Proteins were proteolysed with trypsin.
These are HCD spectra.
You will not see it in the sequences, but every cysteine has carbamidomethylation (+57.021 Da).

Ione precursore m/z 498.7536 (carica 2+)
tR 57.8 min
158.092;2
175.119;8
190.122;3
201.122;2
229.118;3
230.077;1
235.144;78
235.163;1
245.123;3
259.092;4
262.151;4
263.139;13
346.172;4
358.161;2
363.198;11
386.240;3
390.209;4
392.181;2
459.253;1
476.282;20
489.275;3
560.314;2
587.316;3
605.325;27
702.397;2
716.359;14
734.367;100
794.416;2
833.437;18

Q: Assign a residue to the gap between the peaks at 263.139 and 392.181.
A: The peaks are 129.042 apart, matching glutamate (E) with residue mass 129.043.

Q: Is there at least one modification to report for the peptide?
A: No.

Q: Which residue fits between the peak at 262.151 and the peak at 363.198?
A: The residue mass of threonine (T) is 101.048, which matches the gap of 101.047.

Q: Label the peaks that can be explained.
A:
- 158.092: y1-17
- 175.119: y1
- 201.122: int VE-28
- 229.118: int VE
- 235.144: a2
- 245.123: y2-17
- 259.092: int EE
- 262.151: y2
- 263.139: b2
- 346.172: y3-17
- 358.161: int VEE
- 363.198: y3
- 392.181: b3
- 459.253: y4-17
- 476.282: y4
- 587.316: y5-18
- 605.325: y5
- 716.359: y6-18
- 734.367: y6
- 833.437: y7

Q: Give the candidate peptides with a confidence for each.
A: YVEELTSR [confident, 99%]

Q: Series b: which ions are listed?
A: b2 and b3.

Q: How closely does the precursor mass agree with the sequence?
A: The computed m/z is 498.7535; the error is therefore +0.3 ppm.

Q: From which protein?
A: Uncharacterized protein (AZI85_09445, A0A150WDL5, Bdellovibrio bacteriovorus), residues 235 to 242; it is shared, with other genes numbering 3.

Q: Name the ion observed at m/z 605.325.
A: What appears at m/z 605.325 is y5, namely the last 5 residues (ELTSR), charge 1+.